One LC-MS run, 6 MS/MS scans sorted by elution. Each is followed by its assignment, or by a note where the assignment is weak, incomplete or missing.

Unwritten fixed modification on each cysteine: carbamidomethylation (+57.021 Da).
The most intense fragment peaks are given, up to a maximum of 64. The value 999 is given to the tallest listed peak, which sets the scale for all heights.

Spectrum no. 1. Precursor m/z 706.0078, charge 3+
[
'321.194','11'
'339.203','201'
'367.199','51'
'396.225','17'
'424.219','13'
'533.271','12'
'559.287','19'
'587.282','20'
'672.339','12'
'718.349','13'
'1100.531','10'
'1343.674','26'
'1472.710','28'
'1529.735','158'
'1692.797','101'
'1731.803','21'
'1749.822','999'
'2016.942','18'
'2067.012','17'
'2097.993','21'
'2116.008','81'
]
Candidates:
- VN[Ammonia-loss]AVGYGESRPVADNATAEGR (confidence 0.35)
Matched peaks: {"533.27": "y5", "718.35": "y7 +NA", "1100.53": "y11", "1343.67": "y13 +SR", "672.34": "y13++", "1472.71": "y14 +E", "1529.74": "y15 +G", "1692.80": "y16 +Y", "1749.82": "y17 +G", "2016.94": "y20 +N[Ammonia-loss]AV", "367.20": "b4", "424.22": "b5 +G", "587.28": "b6 +Y", "1731.80": "y17-H2O", "339.20": "a4", "396.23": "a5", "559.29": "a6", "2116.01": "precursor"}

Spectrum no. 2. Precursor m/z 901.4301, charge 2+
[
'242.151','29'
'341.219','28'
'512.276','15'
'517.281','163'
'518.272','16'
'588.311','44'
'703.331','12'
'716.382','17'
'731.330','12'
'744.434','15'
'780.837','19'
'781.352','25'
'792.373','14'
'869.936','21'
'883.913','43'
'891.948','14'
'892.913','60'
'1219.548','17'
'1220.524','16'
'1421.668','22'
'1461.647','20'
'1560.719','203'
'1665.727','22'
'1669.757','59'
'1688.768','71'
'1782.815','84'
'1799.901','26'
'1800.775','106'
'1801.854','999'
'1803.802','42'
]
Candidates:
- IQVGNAD[Dehydrated]QDYQAPSWK (confidence 0.45)
- IQVGNADQD[Dehydrated]YQAPSWK (confidence 0.45)
Matched peaks (top candidate): {"517.28": "y4", "588.31": "y5 +A", "716.38": "y6 +Q", "1219.55": "y10", "1461.65": "y13 +GNA", "731.33": "y13++", "1560.72": "y14 +V", "1688.77": "y15 +Q", "242.15": "b2 +IQ", "341.22": "b3 +V", "512.28": "b5 +GN", "892.91": "precursor-NH3++", "1801.85": "precursor"}

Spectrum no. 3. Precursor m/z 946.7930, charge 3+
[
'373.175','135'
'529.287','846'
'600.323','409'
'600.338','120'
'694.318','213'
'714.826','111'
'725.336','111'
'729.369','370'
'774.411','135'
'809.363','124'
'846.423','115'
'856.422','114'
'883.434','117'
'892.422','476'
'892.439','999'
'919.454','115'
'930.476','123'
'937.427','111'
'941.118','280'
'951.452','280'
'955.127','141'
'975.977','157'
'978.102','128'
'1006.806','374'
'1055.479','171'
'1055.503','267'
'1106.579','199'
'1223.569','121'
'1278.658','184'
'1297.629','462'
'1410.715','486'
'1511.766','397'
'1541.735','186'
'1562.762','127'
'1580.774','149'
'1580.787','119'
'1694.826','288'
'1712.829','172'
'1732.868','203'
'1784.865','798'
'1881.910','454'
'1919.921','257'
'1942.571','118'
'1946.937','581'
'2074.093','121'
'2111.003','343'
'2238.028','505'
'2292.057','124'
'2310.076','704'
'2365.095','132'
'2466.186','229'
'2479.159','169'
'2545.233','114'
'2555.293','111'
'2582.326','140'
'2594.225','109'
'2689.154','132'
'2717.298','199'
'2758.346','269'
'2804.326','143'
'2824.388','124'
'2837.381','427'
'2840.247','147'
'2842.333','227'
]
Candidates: unknown

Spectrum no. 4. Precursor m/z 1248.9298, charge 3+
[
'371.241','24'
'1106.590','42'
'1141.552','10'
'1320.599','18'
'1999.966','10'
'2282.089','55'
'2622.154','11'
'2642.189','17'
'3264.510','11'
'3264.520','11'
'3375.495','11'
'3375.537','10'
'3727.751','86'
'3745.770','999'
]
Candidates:
- QAVADALWAAHNGGTPWDYGATNN[Deamidated]GVPVDGPNGVPVR (confidence 0.45)
- QAVADALWAAHNGGTPWDYGATN[Deamidated]NGVPVDGPNGVPVR (confidence 0.10)
Matched peaks (top candidate): {"371.24": "y3 +PVR", "1106.59": "y11", "2282.09": "y22", "1141.55": "y22++", "3375.54": "y33", "2622.15": "b26-NH3"}

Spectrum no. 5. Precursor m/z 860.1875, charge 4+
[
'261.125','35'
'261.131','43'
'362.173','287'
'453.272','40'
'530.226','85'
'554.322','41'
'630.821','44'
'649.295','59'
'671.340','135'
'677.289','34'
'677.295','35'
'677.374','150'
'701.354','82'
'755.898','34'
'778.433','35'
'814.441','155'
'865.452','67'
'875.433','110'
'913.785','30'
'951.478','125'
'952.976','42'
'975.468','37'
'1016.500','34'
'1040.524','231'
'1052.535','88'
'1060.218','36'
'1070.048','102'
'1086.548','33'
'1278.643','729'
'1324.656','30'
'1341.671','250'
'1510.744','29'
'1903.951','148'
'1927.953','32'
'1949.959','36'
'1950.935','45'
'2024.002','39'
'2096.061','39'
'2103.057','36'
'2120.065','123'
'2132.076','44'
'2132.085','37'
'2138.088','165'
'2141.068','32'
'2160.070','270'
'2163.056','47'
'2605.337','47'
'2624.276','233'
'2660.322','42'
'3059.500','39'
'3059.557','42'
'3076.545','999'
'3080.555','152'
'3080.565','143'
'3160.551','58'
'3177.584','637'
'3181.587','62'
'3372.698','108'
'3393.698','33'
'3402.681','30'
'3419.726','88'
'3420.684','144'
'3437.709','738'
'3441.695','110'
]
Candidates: unknown

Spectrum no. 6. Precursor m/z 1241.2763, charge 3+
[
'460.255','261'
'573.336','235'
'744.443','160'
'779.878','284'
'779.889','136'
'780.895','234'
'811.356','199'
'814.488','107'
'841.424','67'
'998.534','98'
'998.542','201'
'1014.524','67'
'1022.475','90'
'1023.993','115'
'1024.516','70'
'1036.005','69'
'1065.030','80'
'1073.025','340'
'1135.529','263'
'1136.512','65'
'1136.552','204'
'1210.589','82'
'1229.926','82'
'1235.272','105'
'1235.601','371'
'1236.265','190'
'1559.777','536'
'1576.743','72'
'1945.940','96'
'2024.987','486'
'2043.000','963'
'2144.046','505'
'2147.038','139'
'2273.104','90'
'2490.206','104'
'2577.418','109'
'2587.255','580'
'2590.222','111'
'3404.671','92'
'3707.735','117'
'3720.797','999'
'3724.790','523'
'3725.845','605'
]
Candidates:
- TYGFLNDPNLPAFQTPPSQGWSTADW[Oxidation]AGIIGDIR (confidence 0.20)
- TYGFLNDPNLPAFQTPPSQGW[Oxidation]STADWAGIIGDIR (confidence 0.10)
- TYGFLNDPNLPAFQTPP[Oxidation]SQGWSTADWAGIIGDIR (confidence 0.05)
Matched peaks (top candidate): {"460.26": "y4", "573.34": "y5 +I", "814.49": "y8 +AGI", "1945.94": "y18", "2043.00": "y19 +P", "2144.05": "y20 +T", "1136.55": "y21++ +Q", "2490.21": "y23 +AF", "2587.26": "y24 +P", "811.36": "b7", "1135.53": "b10 +PNL", "998.54": "y9-H2O", "779.89": "y14-H2O++", "2024.99": "y19-H2O", "1235.27": "precursor-H2O+++", "1235.60": "precursor-NH3+++"}

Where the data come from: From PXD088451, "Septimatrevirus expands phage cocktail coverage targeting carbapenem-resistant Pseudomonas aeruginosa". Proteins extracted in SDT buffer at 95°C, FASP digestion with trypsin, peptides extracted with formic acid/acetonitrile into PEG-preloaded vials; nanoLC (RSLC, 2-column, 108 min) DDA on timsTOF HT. Peptides were produced with trypsin as the protease. Spectra were acquired on timsTOF HT.